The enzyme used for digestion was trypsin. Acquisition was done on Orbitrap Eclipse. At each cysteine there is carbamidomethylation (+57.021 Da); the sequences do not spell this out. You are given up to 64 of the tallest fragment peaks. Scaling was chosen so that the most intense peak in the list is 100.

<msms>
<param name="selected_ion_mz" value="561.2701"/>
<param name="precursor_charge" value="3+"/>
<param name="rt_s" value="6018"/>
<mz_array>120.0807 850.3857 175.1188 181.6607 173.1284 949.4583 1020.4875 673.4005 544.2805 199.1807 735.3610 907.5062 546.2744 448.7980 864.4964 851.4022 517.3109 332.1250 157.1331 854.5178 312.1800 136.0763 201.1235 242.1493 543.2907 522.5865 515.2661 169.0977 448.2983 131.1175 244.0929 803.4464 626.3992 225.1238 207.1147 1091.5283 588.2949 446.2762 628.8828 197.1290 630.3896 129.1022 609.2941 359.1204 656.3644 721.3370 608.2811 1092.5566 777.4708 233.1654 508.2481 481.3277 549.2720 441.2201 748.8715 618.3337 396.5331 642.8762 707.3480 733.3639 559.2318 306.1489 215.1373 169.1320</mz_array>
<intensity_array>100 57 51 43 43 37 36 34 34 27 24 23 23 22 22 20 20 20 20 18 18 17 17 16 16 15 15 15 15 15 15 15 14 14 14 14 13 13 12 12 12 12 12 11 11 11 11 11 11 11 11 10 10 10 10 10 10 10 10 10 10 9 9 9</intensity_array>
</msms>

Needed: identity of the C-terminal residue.
It is arginine (R).

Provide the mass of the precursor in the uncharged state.
1680.788 Da, found by subtracting 1.00728 from the m/z and multiplying the difference by 3.

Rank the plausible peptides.
LQDSFAAVDFFEHR - near certain, 99%

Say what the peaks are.
120.0807 immonium F, 850.3857 y6, 175.1188 y1, 949.4583 y7, 1020.4875 y8, 735.3610 y5, 546.2744 y9²⁺, 312.1800 y2, 242.1493 b2, 225.1238 b2-NH3, 1091.5283 y9, 588.2949 y4, 441.2201 y3, 733.3639 b7